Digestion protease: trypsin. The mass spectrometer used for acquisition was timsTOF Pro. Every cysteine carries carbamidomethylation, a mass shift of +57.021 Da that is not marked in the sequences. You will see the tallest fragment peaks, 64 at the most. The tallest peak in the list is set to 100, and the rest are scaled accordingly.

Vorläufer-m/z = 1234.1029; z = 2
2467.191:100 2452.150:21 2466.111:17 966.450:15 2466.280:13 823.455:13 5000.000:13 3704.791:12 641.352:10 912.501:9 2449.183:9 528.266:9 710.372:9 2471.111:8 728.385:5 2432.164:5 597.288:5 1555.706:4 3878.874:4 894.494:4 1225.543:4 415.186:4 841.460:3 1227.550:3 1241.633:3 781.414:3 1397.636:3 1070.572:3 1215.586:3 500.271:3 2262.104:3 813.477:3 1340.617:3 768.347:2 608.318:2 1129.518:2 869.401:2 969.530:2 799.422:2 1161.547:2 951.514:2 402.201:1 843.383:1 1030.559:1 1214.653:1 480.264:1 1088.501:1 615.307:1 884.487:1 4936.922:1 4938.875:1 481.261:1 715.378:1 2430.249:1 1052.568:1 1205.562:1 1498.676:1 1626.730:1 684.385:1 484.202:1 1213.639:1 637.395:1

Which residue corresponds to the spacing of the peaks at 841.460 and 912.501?
The spacing of 71.041 matches alanine (A), whose residue mass is 71.037.

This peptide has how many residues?
Length: 22 residues.

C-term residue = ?
That is lysine (K).

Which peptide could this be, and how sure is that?
GEDLILSIAGTGNPYPTCQWFK (prob. 0.99)

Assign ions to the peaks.
415.186 [b4+] | 480.264 [y3+] | 500.271 [a5+] | 528.266 [b5+] | 608.318 [y4+] | 641.352 [b6+] | 710.372 [b7-H2O+] | 728.385 [b7+] | 768.347 [y5+] | 813.477 [a8+] | 823.455 [b8-H2O+] | 841.460 [b8+] | 869.401 [y6+] | 894.494 [b9-H2O+] | 912.501 [b9+] | 951.514 [b10-H2O+] | 966.450 [y7+] | 969.530 [b10+] | 1052.568 [b11-H2O+] | 1070.572 [b11+] | 1129.518 [y8+] | 1213.639 [a13+] | 1241.633 [b13+] | 1340.617 [y10+] | 1397.636 [y11+] | 1498.676 [y12+] | 1555.706 [y13+] | 1626.730 [y14+] | 2467.191 [p+]

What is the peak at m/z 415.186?
m/z 415.186 corresponds to b4+, i.e. the first 4 residues (GEDL), charge 1+.

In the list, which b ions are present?
b4, b5, b6, b7, b8, b9, b10, b11 and b13.

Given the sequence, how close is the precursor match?
That is an error of +0.9 ppm, since the calculated m/z is 1234.1017.

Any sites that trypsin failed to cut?
Zero missed sites.